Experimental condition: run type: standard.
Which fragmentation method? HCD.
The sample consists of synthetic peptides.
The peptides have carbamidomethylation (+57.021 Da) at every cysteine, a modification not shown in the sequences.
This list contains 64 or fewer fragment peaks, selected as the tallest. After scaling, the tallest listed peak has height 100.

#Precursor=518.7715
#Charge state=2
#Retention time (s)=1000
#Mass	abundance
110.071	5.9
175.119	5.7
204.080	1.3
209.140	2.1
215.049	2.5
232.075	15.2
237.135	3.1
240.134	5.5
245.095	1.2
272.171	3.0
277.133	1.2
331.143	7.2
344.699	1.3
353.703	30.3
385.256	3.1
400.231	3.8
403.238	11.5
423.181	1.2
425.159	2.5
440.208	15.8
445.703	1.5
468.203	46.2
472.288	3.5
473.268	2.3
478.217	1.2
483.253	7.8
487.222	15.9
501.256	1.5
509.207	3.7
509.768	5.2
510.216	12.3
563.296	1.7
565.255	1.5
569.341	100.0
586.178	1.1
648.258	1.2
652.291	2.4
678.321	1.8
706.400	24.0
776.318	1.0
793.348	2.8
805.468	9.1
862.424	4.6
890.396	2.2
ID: ACVHPSPLR [99%]
Monoisotopic mass: 1035.5284 Da | Error: +0.1 ppm | Bonds covered: 7 of 8 | Precursor neutral mass: 1035.528 Da
Peak identities:
ion	m/z
Imm-H	110.071
y(1)	175.119
a(2)	204.080
int VH-CO	209.140
b(2)	232.075
int VH	237.135
b(3)	331.143
y(6)-H2O++	344.699
y(6)++	353.703
y(3)	385.256
y(7)++	403.238
a(4)	440.208
b(4)	468.203
y(4)	472.288
y(8)++	483.253
parent-H2O++	509.768
b(5)	565.255
y(5)	569.341
b(6)	652.291
y(6)	706.400
y(7)	805.468
b(8)	862.424